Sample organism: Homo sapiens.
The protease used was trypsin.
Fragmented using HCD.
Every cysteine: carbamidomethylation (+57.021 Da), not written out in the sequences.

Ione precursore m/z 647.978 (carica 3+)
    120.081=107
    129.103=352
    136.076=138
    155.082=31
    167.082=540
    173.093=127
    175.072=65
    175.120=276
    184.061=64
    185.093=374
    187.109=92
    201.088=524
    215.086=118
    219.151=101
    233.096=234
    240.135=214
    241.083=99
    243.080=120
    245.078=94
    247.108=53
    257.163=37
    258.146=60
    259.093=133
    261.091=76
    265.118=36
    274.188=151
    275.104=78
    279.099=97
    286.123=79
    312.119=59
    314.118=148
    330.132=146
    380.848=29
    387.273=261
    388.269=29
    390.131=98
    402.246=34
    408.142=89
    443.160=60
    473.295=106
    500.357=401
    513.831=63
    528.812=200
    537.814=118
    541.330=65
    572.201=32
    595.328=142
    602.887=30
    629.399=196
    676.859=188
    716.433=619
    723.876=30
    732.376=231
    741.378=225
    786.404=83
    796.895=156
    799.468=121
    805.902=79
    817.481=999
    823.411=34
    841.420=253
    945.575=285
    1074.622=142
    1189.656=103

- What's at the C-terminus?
  Arginine (R).

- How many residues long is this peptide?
  Number of residues: 16.

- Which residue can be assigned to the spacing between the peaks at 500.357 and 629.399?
  The difference is 129.042, which corresponds to glutamate (E), residue mass 129.043.

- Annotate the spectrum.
  136.076 (immonium Y); 173.093 (int. AE-CO); 175.120 (y1); 201.088 (int. AE); 233.096 (a2); 240.135 (int. EK-H2O); 241.083 (int. EE-H2O); 243.080 (b2-H2O); 245.078 (int. DE); 257.163 (y2-NH3); 258.146 (int. EK); 259.093 (int. EE); 261.091 (b2); 274.188 (y2); 279.099 (int. YD); 312.119 (int. AEE-H2O); 314.118 (b3-H2O); 330.132 (int. AEE); 387.273 (y3); 390.131 (int. EYD-H2O); 408.142 (int. EYD); 443.160 (b4-H2O); 473.295 (y8(2+)); 500.357 (y4); 528.812 (y9-H2O(2+)); 537.814 (y9(2+)); 572.201 (b5-H2O); 595.328 (y10(2+)); 629.399 (y5); 676.859 (y11(2+)); 716.433 (y6); 732.376 (y12-H2O(2+)); 741.378 (y12(2+)); 796.895 (y13-H2O(2+)); 799.468 (y7-H2O); 805.902 (y13(2+)); 817.481 (y7); 841.420 (y14(2+)); 945.575 (y8); 1074.622 (y9); 1189.656 (y10)

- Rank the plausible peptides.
  EMAEEYDEKTSELLVR
P(correct): 99%